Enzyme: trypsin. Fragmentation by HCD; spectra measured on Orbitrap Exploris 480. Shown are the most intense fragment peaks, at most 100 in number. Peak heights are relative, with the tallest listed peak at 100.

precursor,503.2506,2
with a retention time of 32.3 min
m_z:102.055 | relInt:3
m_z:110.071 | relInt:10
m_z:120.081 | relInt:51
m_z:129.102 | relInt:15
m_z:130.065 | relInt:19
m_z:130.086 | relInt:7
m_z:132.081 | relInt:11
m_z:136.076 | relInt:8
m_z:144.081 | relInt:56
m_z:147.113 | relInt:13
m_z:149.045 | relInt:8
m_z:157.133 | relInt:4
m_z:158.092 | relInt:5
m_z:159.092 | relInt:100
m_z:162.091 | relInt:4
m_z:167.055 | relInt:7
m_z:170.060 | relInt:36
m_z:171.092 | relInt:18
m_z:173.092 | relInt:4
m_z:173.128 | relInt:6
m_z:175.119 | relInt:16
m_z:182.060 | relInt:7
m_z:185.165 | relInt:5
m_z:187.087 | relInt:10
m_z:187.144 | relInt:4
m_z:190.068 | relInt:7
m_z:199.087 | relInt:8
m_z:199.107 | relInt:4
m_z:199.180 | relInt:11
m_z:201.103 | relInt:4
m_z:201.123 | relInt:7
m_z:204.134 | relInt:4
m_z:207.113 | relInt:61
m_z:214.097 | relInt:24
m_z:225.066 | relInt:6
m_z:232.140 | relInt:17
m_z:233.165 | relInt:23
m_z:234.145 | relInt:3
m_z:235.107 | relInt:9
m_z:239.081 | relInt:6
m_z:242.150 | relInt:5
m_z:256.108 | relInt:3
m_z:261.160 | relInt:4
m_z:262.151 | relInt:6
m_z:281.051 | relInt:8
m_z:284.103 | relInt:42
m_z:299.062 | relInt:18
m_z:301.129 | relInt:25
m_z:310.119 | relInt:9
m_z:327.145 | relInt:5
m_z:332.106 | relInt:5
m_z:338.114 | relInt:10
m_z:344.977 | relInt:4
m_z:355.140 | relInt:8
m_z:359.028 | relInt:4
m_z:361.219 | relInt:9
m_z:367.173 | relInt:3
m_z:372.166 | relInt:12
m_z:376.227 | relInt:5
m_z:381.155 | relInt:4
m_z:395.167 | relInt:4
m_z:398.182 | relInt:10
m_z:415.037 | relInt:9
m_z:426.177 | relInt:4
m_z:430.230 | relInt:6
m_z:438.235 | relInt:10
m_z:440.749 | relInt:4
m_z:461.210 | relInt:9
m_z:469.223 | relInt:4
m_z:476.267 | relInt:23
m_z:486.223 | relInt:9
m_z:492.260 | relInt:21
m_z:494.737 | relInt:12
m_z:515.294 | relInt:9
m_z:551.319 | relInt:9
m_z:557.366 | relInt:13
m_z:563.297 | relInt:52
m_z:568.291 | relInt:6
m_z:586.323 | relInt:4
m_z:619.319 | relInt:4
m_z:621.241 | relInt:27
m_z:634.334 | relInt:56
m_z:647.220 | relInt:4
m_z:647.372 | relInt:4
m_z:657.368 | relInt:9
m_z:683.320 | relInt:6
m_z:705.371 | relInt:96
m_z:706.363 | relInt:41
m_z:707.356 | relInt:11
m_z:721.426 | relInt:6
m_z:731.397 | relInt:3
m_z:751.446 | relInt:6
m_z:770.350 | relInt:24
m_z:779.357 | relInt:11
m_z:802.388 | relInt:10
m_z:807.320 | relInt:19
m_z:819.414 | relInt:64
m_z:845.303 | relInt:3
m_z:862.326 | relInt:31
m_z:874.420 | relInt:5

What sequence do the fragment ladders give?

Precursor m/z 503.2506 at 2+ works out to 1004.487 Da neutral mass.

y ladder, read from the C-terminal end, beginning with water plus a proton (19.018):
y1 175.119: +156.101 = R
y2 262.151: +87.032 = S
y3 361.219: +99.068 = V
y4 492.260: +131.041 = M
y5 563.297: +71.037 = A
y6 634.334: +71.037 = A
y7 705.371: +71.037 = A
y8 819.414: +114.043 = N
Whole peptide (MH+) minus the last y ion: 186.08 = W

b series, read from the N-terminus, starting from a proton (1.007):
b2 301.129: +300.122 = a gap that fits H + Y, or N + W (order open)
b3 372.166: +71.037 = A

So the match is WNAAAMVSR, and its mass works out to 1004.486 Da.

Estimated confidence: 99%
Peak labels: 175.119 y1, 262.151 y2, 361.219 y3, 492.260 y4, 563.297 y5, 634.334 y6, 705.371 y7, 819.414 y8, 301.129 b2, 372.166 b3, 158.092 y1-NH3, 802.388 y8-NH3, 284.103 b2-NH3, 355.140 b3-NH3, 426.177 b4-NH3, 494.737 parent-NH3++, 159.092 Imm-W